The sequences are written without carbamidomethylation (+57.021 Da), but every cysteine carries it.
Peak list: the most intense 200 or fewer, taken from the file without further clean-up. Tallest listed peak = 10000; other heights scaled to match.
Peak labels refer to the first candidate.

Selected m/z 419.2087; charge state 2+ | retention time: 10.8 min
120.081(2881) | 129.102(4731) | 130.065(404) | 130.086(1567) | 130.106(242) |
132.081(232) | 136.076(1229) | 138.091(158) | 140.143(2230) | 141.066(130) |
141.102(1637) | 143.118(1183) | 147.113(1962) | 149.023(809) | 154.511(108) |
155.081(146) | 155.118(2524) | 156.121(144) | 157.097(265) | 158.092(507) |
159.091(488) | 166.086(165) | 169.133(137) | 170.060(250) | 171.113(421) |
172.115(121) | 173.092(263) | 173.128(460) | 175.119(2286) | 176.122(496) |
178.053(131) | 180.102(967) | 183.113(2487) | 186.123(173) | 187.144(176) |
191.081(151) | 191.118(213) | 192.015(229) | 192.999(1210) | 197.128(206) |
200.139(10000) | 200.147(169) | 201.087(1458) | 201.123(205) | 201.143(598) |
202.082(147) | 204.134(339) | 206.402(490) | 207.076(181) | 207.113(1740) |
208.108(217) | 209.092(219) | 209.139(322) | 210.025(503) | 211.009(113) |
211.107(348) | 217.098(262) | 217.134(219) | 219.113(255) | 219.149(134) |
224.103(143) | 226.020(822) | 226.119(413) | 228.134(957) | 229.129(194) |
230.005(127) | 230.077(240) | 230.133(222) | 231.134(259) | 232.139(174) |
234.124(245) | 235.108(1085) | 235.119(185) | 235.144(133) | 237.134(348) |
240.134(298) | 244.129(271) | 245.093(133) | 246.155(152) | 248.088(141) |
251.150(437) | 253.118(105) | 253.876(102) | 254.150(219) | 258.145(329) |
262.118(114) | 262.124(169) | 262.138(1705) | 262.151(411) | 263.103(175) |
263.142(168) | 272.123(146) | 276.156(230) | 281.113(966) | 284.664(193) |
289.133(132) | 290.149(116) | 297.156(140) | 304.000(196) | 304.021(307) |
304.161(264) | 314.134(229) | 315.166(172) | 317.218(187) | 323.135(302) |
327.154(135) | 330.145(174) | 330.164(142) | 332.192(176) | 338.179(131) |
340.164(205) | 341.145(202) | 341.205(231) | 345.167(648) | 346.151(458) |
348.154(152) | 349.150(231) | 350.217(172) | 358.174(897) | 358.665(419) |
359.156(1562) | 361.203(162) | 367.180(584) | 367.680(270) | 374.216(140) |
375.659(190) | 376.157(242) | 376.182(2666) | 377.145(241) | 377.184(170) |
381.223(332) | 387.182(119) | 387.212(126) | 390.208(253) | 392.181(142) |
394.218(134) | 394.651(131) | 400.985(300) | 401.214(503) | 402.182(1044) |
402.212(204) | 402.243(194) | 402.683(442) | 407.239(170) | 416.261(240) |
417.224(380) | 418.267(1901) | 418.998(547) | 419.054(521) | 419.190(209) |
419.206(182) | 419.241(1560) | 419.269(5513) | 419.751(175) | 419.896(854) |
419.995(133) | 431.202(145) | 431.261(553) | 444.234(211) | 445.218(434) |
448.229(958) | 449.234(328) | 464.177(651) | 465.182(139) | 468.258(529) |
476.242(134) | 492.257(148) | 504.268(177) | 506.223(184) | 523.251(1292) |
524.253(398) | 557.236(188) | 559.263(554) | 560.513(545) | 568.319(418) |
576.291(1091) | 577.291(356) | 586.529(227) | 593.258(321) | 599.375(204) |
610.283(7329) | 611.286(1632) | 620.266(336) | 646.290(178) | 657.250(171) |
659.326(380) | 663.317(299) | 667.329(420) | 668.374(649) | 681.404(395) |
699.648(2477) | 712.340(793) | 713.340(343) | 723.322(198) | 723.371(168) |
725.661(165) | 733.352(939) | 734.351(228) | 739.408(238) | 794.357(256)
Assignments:
147.113  y1 +K
262.138  y2 +D
376.182  y3 +N
523.251  y4 +F
610.283  y5 +S
723.371  y6 +I
228.134  b2 +NI
315.166  b3 +S
129.102  y1-H2O
130.086  y1-NH3
244.129  y2-H2O
358.174  y3-H2O
359.156  y3-NH3
506.223  y4-NH3
593.258  y5-NH3
211.107  b2-NH3
297.156  b3-H2O
200.139  a2
419.206  parent^2
349.150  SFN internal
377.145  FND internal
464.177  SFND internal
120.081  imm. F
130.106  y1-H2O+i
263.142  y2+i
377.184  y3+i
465.182  SFND internal+i
524.253  y4+i
611.286  y5+i
Leading candidate: NISFNDK
Estimated confidence: high
PTMs: none; Formula: C36H56N10O13; Intensity explained: 36%; Cleavages seen: 6 of 6; Order taken from the database: none

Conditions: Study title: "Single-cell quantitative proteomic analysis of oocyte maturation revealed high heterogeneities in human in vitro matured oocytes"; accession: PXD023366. Taxon: Homo sapiens. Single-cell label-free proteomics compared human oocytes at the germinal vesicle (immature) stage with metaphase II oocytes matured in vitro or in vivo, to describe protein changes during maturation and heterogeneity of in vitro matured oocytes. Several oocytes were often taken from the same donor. Experimental condition: material: oocyte (single cell); time: germinal vesicle stage; treatment: none (immature). The protein sample was treated with trypsin for digestion. Spectra were acquired by HCD fragmentation; the instrument was Q Exactive HF.